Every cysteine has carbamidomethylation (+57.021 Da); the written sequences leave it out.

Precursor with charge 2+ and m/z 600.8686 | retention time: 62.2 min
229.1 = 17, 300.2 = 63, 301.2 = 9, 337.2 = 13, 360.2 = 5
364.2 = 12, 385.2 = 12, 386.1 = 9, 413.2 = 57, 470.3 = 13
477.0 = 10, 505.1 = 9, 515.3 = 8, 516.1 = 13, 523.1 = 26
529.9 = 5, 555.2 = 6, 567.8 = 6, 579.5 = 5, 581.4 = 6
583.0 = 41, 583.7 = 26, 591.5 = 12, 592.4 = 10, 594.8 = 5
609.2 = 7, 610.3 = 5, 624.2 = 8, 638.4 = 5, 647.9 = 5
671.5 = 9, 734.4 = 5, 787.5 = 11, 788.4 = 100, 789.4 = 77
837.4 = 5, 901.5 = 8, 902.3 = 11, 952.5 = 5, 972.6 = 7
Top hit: DLALPTLLNPK[Label:13C(6)] [near certain]
PTMs: a heavy SILAC label on K11 | Theoretical neutral mass: 1199.7221 Da | Cleavages seen: 4 of 10 | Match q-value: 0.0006 | Protein: Mannosyl-oligosaccharide glucosidase (Mogs, Q80UM7) | Species: Mus musculus | Neutral mass: 1199.723 Da
Ions assigned: 229.1: b2 | 300.2: b3 | 337.2: y6-H2O^2 | 364.2: y3 | 385.2: a4 | 413.2: b4 | 788.4: y7 | 837.4: b8 | 901.5: y8 | 972.6: y9

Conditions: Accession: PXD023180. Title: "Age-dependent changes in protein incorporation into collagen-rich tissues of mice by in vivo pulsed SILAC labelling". Species: Mus musculus. Conditions of this sample: treatment: pulsed SILAC heavy lysine diet. Protein digestion was performed with trypsin. Peptide fragmentation: CID. Fragment tolerance: 0.5 m/z.